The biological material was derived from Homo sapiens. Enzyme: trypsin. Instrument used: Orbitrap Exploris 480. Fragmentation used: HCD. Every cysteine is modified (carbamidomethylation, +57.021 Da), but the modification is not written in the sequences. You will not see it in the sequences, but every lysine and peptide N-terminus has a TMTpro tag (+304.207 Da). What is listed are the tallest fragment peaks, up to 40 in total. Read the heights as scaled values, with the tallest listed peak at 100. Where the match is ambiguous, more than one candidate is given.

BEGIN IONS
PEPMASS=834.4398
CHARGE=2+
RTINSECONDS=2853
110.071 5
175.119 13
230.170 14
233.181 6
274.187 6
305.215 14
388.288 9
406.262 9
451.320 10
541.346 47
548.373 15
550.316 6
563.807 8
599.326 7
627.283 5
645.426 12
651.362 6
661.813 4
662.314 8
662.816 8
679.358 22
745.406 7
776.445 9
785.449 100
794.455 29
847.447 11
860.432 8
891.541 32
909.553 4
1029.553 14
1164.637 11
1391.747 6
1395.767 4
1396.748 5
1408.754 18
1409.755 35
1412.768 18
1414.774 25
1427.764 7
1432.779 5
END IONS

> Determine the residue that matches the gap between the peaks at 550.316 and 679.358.
The peaks are 129.042 apart, matching glutamate (E) with residue mass 129.043.

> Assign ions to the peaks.
175.119	y1
274.187	y2
305.215	whole tag
406.262	b1
541.346	y5
550.316	b3
651.362	a4
679.358	b4
785.449	prec-H3PO4^2+
847.447	b6
891.541	y9-H3PO4
1029.553	b8-H3PO4
1164.637	y12-H3PO4

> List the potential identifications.
TGSEPALS[Phospho]PAVVR
Estimated confidence: 0.99